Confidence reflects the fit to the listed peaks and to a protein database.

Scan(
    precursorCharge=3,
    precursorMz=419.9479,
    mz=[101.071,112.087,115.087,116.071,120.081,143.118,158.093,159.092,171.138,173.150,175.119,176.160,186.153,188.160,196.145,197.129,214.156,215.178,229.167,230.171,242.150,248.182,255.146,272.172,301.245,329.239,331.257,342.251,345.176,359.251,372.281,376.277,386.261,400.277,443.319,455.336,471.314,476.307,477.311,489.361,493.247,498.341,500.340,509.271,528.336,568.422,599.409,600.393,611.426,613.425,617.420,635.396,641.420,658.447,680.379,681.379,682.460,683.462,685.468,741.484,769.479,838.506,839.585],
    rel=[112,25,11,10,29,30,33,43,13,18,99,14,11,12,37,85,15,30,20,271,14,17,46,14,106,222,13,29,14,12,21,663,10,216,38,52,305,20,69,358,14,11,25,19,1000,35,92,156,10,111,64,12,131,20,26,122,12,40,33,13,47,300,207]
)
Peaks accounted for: 376.277 (y1 +K(+229.16)), 489.361 (y2 +I), 617.420 (y3 +Q), 329.239 (b1 +(+229.16)-V), 400.277 (b2 +A), 471.314 (b3 +A), 528.336 (b4 +G), 641.420 (b5 +L), 769.479 (b6 +Q), 359.251 (y1-NH3), 599.409 (y3-H2O), 600.393 (y3-NH3), 301.245 (a1), 372.281 (a2), 443.319 (a3), 500.340 (a4), 613.425 (a5), 741.484 (a6), 214.156 (internal LQ-CO), 242.150 (internal LQ), 101.071 (imm(Q)), 230.171 (tag ion)
Call: (+229.16)-VAAGLQIK(+229.16) (0.99)
Elemental formula: C52[13C]8H106N12[15N]2O14
Calculated mass: 1256.8222 Da
Share of listed intensity explained: 71%
Cleavages seen: 7 of 7
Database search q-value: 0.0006
Observed mass: 1256.822 Da
Residues the ladder does not order: none

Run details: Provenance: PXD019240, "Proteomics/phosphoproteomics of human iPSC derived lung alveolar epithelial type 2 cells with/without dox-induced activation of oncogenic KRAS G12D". Taxonomy: Homo sapiens. Sample conditions: strain: iPSC line with NKX2-1 GFP and SFTPC tdTomato reporters; material: iPSC-derived alveolar epithelial type 2 cells; genotype: doxycycline-inducible KRAS G12D in AAVS1; extract: whole proteome; tmt mix: doxycycline vs vehicle. Digested with trypsin. Which instrument? Q Exactive HF-X. Peaks come from MaxQuant's processed lists, in which most multiply charged fragments are given as 1+.